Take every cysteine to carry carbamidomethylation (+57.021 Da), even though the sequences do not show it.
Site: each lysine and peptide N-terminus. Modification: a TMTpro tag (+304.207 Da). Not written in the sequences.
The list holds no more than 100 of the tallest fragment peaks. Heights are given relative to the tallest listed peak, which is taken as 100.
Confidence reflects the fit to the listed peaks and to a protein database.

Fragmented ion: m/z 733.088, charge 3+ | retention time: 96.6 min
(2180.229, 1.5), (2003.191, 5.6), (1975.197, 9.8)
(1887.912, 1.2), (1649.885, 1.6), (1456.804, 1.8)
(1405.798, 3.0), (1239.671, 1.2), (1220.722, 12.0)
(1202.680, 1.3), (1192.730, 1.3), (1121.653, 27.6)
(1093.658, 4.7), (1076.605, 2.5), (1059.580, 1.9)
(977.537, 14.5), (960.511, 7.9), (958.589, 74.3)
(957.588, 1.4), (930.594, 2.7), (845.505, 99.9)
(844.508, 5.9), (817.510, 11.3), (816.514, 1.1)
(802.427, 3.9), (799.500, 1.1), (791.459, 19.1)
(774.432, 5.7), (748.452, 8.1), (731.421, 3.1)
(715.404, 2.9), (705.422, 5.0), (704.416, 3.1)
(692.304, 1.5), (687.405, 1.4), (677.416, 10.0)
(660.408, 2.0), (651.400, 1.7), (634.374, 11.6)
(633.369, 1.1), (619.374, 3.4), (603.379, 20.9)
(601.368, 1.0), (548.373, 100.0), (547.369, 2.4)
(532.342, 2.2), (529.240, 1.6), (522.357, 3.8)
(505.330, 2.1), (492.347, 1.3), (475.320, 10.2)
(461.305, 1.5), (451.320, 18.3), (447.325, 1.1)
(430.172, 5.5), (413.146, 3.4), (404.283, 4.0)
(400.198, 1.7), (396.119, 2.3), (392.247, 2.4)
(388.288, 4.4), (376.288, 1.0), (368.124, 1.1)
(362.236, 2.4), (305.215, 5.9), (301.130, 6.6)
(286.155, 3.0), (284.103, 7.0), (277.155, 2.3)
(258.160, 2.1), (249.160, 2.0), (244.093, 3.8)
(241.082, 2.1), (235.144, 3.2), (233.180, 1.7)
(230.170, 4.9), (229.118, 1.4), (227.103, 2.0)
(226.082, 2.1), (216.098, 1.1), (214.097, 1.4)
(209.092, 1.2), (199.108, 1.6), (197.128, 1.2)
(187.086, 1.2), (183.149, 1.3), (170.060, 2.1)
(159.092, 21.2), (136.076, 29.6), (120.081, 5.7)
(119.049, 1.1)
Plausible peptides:
1. GLQEILYVWNEPK - 99%
Modifications: only the fixed ones
Intensity explained: 78%
Source protein: Similar to RIKEN cDNA 9330182L06 (Predicted), isoform CRA_a (Elapor2, A6K224)
Position in protein: 891-903
Protein's organism: Rattus norvegicus
Assigned peaks:
* 136.076 = imm Y
* 159.092 = imm W
* 199.108 = internal EP-CO
* 209.092 = internal EP-H2O
* 216.098 = internal NE-CO
* 226.082 = internal NE-H2O
* 227.103 = internal EP
* 244.093 = internal NE
* 249.160 = internal LY-CO
* 258.160 = internal VW-CO
* 277.155 = internal LY
* 286.155 = internal VW
* 301.130 = internal WN
* 305.215 = tag ion
* 362.236 = b1
* 400.198 = internal VWN
* 430.172 = internal WNE
* 447.325 = a2
* 451.320 = y1
* 475.320 = b2
* 529.240 = internal VWNE
* 548.373 = y2
* 603.379 = b3
* 677.416 = y3
* 774.432 = y4-NH3
* 791.459 = y4
* 817.510 = a5
* 845.505 = b5
* 930.594 = a6
* 958.589 = b6
* 960.511 = y5-NH3
* 977.537 = y5
* 1059.580 = y6-NH3
* 1076.605 = y6
* 1093.658 = a7
* 1121.653 = b7
* 1192.730 = a8
* 1220.722 = b8
* 1239.671 = y7
* 1649.885 = b11

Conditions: Sample source (organism): Rattus norvegicus. Young adult (8 weeks) and aged (70 weeks) rats received ethanol or water by gavage every other day ten times, then were tested for spatial memory and behavioral flexibility. Hippocampal proteomes and phosphoproteomes were compared between ethanol- and water-treated rats within each age group using TMTpro multiplexing, with one plex per age group fractionated into many runs. Sample details: material: hippocampus; time: young adult (8 weeks old at start); tmt mix: ethanol gavage and water gavage rats; fraction: 13. The protein sample was treated with trypsin for digestion. The peptides were measured on Q Exactive HF.